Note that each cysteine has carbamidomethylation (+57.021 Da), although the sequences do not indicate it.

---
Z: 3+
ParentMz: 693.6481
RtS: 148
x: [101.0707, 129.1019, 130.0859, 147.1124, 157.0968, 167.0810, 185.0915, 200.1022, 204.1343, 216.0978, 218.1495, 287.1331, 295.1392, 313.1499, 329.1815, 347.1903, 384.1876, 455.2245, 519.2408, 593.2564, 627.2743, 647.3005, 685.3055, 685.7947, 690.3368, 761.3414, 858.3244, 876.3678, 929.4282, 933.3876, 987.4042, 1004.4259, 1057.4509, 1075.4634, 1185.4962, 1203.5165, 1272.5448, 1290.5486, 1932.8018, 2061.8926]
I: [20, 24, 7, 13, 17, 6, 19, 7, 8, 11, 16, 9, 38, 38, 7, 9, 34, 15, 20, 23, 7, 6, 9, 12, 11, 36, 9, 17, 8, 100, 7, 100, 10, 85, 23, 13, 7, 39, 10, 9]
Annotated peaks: 147.11 = y1 +K; 204.13 = y2 +G; 690.34 = y6; 1004.43 = b8; 1932.80 = b16; 129.10 = y1-H2O; 130.09 = y1-NH3; 929.43 = y8-NH3; 185.09 = b3-NH3(2+); 313.15 = b5-H2O(2+); 987.40 = b8-NH3; 101.07 = Q immonium
Peptide: KQEEQMETEQQNKDEGK
Reliability: 90%
Other contenders: n/a
Mass error: +0.1 ppm; Intensity explained: 31%; Cleavages seen: 4 of 16; Residues the ladder does not order: K1-T8, E9-Q11, N12-E15

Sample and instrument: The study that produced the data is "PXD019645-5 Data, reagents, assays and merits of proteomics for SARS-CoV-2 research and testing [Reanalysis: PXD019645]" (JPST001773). The sample was digested using trypsin. These spectra were measured on Orbitrap Fusion Lumos.